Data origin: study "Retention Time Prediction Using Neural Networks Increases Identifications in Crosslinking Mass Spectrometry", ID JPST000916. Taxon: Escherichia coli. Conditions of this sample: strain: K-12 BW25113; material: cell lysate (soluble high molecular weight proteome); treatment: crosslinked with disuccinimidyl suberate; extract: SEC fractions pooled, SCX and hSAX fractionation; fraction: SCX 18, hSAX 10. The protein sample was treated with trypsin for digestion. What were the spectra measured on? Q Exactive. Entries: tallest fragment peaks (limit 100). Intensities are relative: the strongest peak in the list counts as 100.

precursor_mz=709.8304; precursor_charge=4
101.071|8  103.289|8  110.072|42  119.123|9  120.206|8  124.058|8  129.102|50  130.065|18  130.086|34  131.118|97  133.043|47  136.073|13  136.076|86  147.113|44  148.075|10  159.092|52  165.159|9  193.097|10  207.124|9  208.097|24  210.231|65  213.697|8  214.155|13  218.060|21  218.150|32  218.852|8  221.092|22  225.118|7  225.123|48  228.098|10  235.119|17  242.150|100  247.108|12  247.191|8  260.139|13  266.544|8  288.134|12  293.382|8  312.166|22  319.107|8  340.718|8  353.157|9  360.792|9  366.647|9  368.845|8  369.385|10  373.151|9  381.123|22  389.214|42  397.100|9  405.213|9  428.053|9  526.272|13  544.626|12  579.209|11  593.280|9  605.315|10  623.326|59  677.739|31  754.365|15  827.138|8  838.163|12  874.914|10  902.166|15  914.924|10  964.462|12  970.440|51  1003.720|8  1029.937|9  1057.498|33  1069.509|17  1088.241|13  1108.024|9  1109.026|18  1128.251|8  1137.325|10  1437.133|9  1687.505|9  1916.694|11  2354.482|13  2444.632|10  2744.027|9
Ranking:
1. LQYGC[+57.0215]TWVNTHFM[+15.9949]LVSEMPHGGQK - 99%
Modifications: carbamidomethylation on C5 and oxidation on M13
Elemental formula: C125H186N34O36S3
Theoretical neutral mass: 2835.2931 Da
Error: -0.2 ppm
Backbone bonds with an ion: 13 of 23
From protein: Gamma-aminobutyraldehyde dehydrogenase (patD, Q8X9W5)
Residues: 425-448
Species: Escherichia coli
Measured neutral mass: 2835.292 Da
Residues the ladder does not order: L1-Q2, G4-C5, N9-L14, S16-E17, G21-Q23
Assigned peaks:
mz,ion
242.150,b2+
136.076,Y immonium
623.326,y6+
159.092,W immonium
970.440,y9+
129.102,y1-H2O+
225.123,b2-NH3+
133.043,C(cam) immonium
147.113,y1+
110.072,H immonium
389.214,y4+
130.086,y1-NH3+
1057.498,y18++
381.123,internal YGC[+57.0215]
221.092,internal YG
312.166,y6++
218.060,internal GC[+57.0215]
1069.509,y10+
235.119,internal PH
754.365,y7+
260.139,internal TW-CO
526.272,y5+
214.155,a2+
964.462,y17++
288.134,internal TW
914.924,y16++
193.097,internal YG-CO
1108.024,y19++
353.157,internal NTH
405.213,b3+
207.124,internal PH-CO
101.071,Q immonium
319.107,internal GC[+57.0215]T